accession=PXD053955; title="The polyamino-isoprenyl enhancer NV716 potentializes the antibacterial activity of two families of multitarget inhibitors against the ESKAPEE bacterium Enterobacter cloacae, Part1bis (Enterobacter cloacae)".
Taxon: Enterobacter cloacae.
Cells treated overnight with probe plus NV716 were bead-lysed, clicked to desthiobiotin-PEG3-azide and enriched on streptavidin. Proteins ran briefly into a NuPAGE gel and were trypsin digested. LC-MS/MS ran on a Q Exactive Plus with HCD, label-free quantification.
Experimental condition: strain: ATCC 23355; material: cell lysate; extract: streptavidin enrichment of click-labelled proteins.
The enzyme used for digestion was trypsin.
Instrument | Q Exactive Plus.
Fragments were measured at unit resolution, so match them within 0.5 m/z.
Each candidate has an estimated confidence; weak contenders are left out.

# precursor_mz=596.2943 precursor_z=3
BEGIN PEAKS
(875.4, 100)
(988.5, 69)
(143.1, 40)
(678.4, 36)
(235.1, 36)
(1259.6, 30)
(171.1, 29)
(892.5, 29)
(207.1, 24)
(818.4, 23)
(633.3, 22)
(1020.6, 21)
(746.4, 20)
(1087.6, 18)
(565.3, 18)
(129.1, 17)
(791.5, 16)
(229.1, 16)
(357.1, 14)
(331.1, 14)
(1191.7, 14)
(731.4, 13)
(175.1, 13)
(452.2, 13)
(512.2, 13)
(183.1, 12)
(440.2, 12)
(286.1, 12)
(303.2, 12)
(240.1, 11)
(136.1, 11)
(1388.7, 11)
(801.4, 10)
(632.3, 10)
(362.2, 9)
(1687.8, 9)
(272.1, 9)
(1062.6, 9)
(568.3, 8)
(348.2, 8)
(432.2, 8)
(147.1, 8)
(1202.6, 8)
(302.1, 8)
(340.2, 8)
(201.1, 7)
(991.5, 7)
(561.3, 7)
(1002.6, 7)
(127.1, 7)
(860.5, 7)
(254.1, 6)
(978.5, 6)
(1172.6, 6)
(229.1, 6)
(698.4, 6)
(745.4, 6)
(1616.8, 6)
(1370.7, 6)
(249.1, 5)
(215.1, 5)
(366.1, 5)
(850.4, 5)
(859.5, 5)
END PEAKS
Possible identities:
  IGC(+57.02)YDGVYYHGKARK (likely)
Neutral mass: 1785.861 Da
Labelled peaks: y1-H2O (129.1), Y immonium (136.1), a2 (143.1), y1 (147.1), b2 (171.1), y2-NH3 (286.1), y2 (303.2), b3 (331.1), y11+++ (432.2), y8++ (512.2), y9++ (561.3), y6-H2O (678.4), b12-H2O++ (698.4), y7 (859.5), y13 (1616.8)